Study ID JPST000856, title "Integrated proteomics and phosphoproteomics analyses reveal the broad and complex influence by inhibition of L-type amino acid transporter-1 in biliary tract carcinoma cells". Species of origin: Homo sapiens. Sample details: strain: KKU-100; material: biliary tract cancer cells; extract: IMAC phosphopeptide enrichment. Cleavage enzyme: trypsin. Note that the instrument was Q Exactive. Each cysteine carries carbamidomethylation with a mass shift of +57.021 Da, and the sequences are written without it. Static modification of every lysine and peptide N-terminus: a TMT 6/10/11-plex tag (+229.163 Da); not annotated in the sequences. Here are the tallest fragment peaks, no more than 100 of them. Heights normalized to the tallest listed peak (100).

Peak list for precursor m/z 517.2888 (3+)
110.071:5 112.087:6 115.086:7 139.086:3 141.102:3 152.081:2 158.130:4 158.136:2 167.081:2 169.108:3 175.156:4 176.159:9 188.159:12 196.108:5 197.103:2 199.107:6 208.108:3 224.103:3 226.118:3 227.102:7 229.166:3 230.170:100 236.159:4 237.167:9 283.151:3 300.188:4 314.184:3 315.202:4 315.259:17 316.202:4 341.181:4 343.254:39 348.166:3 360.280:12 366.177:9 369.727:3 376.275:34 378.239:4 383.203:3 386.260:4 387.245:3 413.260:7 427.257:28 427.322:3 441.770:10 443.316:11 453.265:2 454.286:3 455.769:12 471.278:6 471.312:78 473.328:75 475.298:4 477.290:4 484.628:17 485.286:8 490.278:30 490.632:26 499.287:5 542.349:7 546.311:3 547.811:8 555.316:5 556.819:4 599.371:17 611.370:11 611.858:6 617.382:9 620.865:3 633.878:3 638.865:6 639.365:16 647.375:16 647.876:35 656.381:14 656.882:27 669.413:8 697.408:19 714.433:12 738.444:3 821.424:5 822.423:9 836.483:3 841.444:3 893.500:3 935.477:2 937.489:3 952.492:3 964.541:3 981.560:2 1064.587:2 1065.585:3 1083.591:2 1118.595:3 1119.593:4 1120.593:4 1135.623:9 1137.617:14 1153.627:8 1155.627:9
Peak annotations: imm(R-NH3) (112.087) | internal PE-CO (199.107) | internal QP (226.118) | internal PE (227.102) | whole tag (230.170) | y(2)++ (237.167) | y(4)-H3PO4++ (300.188) | a(1) (315.259) | b(1) (343.254) | y(1) (376.275) | y(5)-H3PO4++ (378.239) | internal PER (383.203) | b(5)++ (427.257) | a(2) (443.316) | b(2)-NH3 (454.286) | b(6)++ (455.769) | b(2) (471.312) | y(2) (473.328) | prec-H3PO4+++ (484.628) | b(7)-H3PO4++ (490.278) | y(3)-H3PO4 (542.349) | y(8)-H3PO4++ (555.316) | y(4)-H3PO4 (599.371) | a(4) (669.413) | b(4) (697.408) | b(5)-NH3 (836.483) | b(6)-NH3 (893.500) | y(7)-H3PO4 (981.560)
Interpretation: LQPERGS[Phospho]PK (99%)
Error: +1.0 ppm
Explained intensity: 54%
Cleavages seen: 7 of 8
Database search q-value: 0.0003
Protein's organism: Homo sapiens
Neutral mass: 1548.845 Da